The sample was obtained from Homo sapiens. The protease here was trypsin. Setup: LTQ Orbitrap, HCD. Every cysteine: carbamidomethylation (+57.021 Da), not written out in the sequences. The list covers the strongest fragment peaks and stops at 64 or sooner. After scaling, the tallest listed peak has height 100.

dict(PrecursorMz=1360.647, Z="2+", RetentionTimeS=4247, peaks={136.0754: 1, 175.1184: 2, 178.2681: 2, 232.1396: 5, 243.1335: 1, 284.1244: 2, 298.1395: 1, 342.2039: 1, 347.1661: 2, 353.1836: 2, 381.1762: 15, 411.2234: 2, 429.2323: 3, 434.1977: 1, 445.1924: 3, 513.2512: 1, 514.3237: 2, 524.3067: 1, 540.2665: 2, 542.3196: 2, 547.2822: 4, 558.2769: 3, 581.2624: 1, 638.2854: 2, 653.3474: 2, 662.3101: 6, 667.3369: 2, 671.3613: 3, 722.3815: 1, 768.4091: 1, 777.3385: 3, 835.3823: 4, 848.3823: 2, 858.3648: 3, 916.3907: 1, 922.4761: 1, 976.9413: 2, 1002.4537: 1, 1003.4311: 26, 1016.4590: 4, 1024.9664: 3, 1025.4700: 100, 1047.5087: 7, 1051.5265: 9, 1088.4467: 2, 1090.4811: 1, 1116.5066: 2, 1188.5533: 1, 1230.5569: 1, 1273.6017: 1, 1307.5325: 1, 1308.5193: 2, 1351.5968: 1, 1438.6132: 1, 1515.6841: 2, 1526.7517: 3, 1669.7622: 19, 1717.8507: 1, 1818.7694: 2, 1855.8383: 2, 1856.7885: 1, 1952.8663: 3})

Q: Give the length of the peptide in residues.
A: Length: 26 residues.

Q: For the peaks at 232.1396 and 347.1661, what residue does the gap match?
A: For a gap of 115.0265, the match is aspartate (D), with residue mass 115.0269.

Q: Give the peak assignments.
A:
175.1184  y1 +R
232.1396  y2 +G
347.1661  y3 +D
547.2822  y5 +TV
662.3101  y6 +D
777.3385  y7 +N[Deamidated]
1003.4311  y9 +PE
1116.5066  y10 +I
1230.5569  y11 +N
1515.6841  y14 +PST
1669.7622  y16 +PG
835.3823  y16^2+
1855.8383  y18 +GE
1952.8663  y19 +P
976.9413  y19^2+
1025.4700  y20^2+ +P
342.2039  b3 +LLD
429.2323  b4 +S
542.3196  b5 +L
671.3613  b6 +E
768.4091  b7 +P
922.4761  b9 +PG
1051.5265  b10 +E
1717.8507  b17
1016.4590  y20-H2O^2+
411.2234  b4-H2O
524.3067  b5-H2O
653.3474  b6-H2O
514.3237  a5
243.1335  int. LE
284.1244  int. PGE
381.1762  int. EPPG
445.1924  int. DSLE

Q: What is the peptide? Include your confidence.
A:
  LLDSLEPPGEPGPSTNIPEN[Deamidated]DTVDGR [very strong]

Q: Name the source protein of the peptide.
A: Protein TFG (TFG, Q92734), residues 119 to 144.

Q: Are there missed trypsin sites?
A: Count: 0.